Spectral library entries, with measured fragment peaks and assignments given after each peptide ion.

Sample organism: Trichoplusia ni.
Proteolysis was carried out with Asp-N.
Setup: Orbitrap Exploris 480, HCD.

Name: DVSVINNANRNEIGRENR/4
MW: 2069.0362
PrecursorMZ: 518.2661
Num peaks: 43
127.087 9
159.113 22
169.097 5
175.119 4 y1+
187.108 99 a2+
196.969 2
215.103 11 b2+
267.494 3
269.950 3
284.124 4 b3-H2O+
289.163 4 y2+
314.680 3
372.710 8 y6++
454.194 3
481.577 4 y12+++
487.444 3
551.615 4 b15+++
551.945 6 b15+++ M+1
557.288 29 y14+++
590.310 23 y15+++
613.652 3
613.983 8
619.321 100 y16+++
621.315 4
635.670 3
656.337 6 y11-NH3++
656.546 3
677.503 3
701.336 3
713.352 4 y12-NH3++
748.876 3 b14++
761.856 5
770.374 13 y13-NH3++
775.863 3
778.890 5 y13++
779.392 6 y13++ M+1
826.918 11
835.432 4 y14++
835.933 5 y14++ M+1
850.427 4
947.551 3
1112.549 5
2006.181 3
Probability: 99%

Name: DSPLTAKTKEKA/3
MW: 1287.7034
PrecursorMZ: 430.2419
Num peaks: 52
120.081 10
129.103 70
130.050 40
151.784 10
157.062 9
175.072 100 a2+
183.150 53
187.010 10
200.066 9
203.067 39 b2+
203.970 9
207.613 9
211.144 25
212.835 10
218.150 13 y2+
238.557 9
254.115 14
343.684 34
344.207 9 y6-NH3++
349.758 10
357.220 10
362.890 55 y10+++
365.428 10
370.365 11
387.188 11
390.688 11
392.211 20
393.433 12
394.238 22
397.710 37
397.935 11
398.875 10
401.877 18
404.714 19
421.953 20
425.376 19
428.215 25
435.464 10
438.761 59 y8++
440.739 16
450.781 16
489.264 13
495.305 46 y9++
499.307 27
536.746 11
543.830 60 y10++
576.339 13 y5+
764.569 10
775.471 12 y7+
787.465 16
876.516 40 y8+
989.604 12 y9+
Probability: 99%